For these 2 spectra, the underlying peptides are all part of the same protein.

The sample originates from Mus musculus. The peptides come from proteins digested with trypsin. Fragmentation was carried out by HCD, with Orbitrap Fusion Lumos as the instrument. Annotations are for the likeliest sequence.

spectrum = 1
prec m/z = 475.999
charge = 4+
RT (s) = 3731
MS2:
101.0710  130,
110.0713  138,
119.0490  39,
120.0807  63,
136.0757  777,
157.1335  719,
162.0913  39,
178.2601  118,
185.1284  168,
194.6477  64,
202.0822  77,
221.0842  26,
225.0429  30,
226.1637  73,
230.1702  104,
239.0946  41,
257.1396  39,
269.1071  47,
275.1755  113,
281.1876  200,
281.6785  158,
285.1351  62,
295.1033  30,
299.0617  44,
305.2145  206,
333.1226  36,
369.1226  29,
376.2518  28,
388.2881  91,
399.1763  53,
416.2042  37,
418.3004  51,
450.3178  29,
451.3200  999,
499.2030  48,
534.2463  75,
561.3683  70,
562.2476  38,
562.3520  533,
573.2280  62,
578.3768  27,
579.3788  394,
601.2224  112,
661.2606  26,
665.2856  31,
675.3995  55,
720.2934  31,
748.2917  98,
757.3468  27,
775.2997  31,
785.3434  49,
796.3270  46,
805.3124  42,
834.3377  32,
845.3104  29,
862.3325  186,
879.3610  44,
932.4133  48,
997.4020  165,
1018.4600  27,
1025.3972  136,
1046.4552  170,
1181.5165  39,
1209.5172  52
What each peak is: {"immonium Q": 101.0710, "immonium H": 110.0713, "immonium F": 120.0807, "immonium Y": 136.0757, "a2": 157.1335, "b2": 185.1284, "int SN": 202.0822, "y1++": 226.1637, "int HF-CO": 257.1396, "int MH": 269.1071, "y2-NH3++": 281.6785, "int HF": 285.1351, "intact tag": 305.2145, "int SNM": 333.1226, "int HFGG": 399.1763, "y1": 451.3200, "y2-H2O": 561.3683, "y2-NH3": 562.3520, "y2": 579.3788, "a7": 757.3468, "b7": 785.3434, "b8": 932.4133, "a10": 1018.4600, "b10": 1046.4552, "a11": 1181.5165, "b11": 1209.5172}
Peptide candidates:
* ALSNMMHFGGYIQK(+304.21), probability 99%

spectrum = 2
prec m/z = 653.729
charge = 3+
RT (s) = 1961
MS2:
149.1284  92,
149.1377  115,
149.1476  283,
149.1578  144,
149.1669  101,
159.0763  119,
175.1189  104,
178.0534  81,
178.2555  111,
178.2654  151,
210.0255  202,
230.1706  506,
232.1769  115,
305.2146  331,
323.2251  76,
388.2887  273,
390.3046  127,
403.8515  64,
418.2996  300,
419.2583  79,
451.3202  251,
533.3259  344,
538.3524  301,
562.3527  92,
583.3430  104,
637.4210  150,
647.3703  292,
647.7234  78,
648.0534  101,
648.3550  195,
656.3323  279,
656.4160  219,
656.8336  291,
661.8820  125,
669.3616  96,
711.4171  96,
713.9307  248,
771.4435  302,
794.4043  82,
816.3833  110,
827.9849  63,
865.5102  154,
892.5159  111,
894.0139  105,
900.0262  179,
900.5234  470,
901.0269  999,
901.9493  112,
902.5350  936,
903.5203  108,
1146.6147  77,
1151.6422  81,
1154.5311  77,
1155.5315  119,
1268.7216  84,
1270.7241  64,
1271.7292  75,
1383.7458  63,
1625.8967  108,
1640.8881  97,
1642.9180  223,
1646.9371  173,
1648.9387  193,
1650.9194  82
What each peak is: {"intact tag": 305.2146, "a1": 390.3046, "b1": 418.2996, "y1": 451.3202, "b2": 533.3259, "y2": 538.3524, "y3": 637.4210, "p-H2O+++": 647.7234, "p-NH3+++": 648.0534, "b3": 648.3550, "y6++": 656.4160, "b6++": 661.8820, "b7++": 711.4171, "y7++": 713.9307, "y8++": 771.4435}
Peptide candidates:
* (+304.21)-IN(+0.98)DNQK(+304.21)VSK(+304.21), probability 99%

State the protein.
Troponin T, cardiac muscle (Tnnt2, P50752).

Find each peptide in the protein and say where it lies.
ALSNMMHFGGYIQK (190-203), INDNQKVSK (281-289).

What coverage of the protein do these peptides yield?
Coverage by residue: 23 of 301 (8%).